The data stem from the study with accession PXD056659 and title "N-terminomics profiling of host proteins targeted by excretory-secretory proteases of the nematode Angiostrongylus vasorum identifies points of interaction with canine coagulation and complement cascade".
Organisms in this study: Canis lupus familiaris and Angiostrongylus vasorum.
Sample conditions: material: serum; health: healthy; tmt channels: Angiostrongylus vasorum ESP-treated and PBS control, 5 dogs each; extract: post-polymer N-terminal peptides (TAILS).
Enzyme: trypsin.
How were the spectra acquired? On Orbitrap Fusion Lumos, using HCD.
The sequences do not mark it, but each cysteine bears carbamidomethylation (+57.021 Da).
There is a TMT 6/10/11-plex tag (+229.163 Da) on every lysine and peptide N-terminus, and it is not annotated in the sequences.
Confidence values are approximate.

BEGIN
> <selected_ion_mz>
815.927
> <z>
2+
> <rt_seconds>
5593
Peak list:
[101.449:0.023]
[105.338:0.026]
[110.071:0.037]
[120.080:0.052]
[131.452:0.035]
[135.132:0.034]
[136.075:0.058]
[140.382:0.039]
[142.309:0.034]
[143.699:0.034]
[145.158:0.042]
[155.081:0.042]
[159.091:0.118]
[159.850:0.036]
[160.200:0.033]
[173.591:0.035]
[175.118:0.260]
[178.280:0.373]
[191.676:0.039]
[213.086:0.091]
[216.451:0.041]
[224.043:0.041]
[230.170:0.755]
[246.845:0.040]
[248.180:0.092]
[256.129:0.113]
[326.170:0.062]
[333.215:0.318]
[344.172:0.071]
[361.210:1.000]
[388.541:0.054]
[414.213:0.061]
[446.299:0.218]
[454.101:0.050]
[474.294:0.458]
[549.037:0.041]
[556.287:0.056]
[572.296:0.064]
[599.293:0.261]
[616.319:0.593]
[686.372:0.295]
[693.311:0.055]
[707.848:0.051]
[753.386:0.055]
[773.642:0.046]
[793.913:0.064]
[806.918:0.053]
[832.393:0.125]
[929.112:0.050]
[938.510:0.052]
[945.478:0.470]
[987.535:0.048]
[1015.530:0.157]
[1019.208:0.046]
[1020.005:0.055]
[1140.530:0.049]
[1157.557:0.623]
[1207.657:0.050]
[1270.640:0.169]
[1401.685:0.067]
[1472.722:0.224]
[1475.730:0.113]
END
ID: MIPDISEPGTWR
Assignment confidence: near certain, 99%
Mods: only the fixed ones | Formula: C70[13C]4H116N17[15N]O21S | Calculated monoisotopic mass: 1629.8388 Da | Backbone bonds with an ion: 6 of 11 | Peptide ends: one end was not made by the enzyme
Explained peaks:
155.081 → internal-PG
159.091 → Imm-W
175.118 → y1
213.086 → internal-PD
230.170 → tag ion
256.129 → internal-PGT
326.170 → internal-IPD
333.215 → a1
344.172 → y2-NH3
361.210 → b1
446.299 → a2
474.294 → b2
599.293 → y5-NH3
616.319 → y5
686.372 → b4
806.918 → p-H2O^2+
832.393 → y7
945.478 → y8
987.535 → a7
1015.530 → b7
1140.530 → y10-NH3
1157.557 → y10